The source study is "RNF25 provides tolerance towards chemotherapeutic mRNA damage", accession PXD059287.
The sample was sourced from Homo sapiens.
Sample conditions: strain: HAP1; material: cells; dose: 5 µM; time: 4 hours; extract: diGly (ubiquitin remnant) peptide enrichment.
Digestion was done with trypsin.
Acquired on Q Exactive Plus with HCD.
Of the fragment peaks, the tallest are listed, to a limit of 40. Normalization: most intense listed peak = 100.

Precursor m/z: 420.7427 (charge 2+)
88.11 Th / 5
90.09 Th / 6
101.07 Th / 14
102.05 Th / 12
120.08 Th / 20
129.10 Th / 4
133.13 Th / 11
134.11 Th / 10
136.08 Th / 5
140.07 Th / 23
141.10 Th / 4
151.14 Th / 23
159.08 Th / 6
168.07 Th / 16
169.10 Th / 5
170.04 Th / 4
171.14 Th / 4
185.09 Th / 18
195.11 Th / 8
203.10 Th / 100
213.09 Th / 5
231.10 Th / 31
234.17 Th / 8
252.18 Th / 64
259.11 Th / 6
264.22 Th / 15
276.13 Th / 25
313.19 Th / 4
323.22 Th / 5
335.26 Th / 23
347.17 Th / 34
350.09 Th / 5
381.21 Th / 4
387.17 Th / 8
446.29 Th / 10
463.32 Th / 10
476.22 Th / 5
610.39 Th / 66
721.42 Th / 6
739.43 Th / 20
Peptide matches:
- TEFQALK[Label:2H(4)] (0.99)
Formula: C38H57[2H]4N9O12 | Precursor error: +2.1 ppm | Matched intensity: 68% | Organism: Homo sapiens | Precursor neutral mass: 839.471 Da | Stretches of unproven order: none
Annotation: 101.07 is imm. Q | 102.05 is imm. E | 120.08 is imm. F | 133.13 is y1-H2O | 134.11 is y1-NH3 | 151.14 is y1 | 203.10 is a2 | 213.09 is b2-H2O | 231.10 is b2 | 264.22 is y2 | 276.13 is int FQ | 313.19 is int QAL | 335.26 is y3 | 347.17 is int FQA | 446.29 is y4-NH3 | 463.32 is y4 | 476.22 is int EFQA | 610.39 is y5 | 721.42 is y6-H2O | 739.43 is y6